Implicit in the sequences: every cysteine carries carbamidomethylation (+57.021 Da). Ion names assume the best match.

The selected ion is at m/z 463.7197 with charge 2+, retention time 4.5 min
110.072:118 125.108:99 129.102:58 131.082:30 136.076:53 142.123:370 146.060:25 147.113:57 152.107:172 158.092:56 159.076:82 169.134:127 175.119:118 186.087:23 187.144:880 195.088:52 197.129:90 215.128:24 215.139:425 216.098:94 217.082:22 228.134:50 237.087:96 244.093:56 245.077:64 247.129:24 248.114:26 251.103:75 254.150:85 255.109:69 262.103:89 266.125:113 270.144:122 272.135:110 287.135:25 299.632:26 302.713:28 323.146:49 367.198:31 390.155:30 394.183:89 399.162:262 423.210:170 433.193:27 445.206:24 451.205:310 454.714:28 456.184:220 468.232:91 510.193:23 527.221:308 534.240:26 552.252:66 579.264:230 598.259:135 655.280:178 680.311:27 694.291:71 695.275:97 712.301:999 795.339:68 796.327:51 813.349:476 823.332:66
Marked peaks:
H immonium 110.072
int. TG-CO 131.082
int. TG 159.076
int. GGA 186.087
a2 187.144
int. GH 195.088
b2-H2O 197.129
b2 215.139
int. TGG 216.098
y2-H2O 244.093
y2-NH3 245.077
b3-H2O 254.150
y5-H2O++ 255.109
y2 262.103
int. HQ 266.125
int. TGGA 287.135
y6++ 299.632
int. GHQ 323.146
int. AGHQ 394.183
y3 399.162
p-H2O++ 454.714
y4 456.184
y5-NH3 510.193
y5 527.221
y6 598.259
y7 655.280
y8-H2O 694.291
y8-NH3 695.275
y8 712.301
y9-H2O 795.339
y9-NH3 796.327
y9 813.349
Sequences that fit:
#1 LTGGAAGHQD - 0.99
PTMs: none
Formula: C37H59N13O15
Theoretical neutral mass: 925.4254 Da
Precursor error: -0.6 ppm
Backbone bonds with an ion: 8 of 9
Taxon: Homo sapiens
Observed mass: 925.425 Da
Order taken from the database: Q9-D10

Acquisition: This one is from Homo sapiens. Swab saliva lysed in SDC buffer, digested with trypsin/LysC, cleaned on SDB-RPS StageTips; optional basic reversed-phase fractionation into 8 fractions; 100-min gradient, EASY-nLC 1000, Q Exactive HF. Sample conditions: material: saliva; clinical group: healthy; fraction: 7. Ion dissociation was performed by HCD.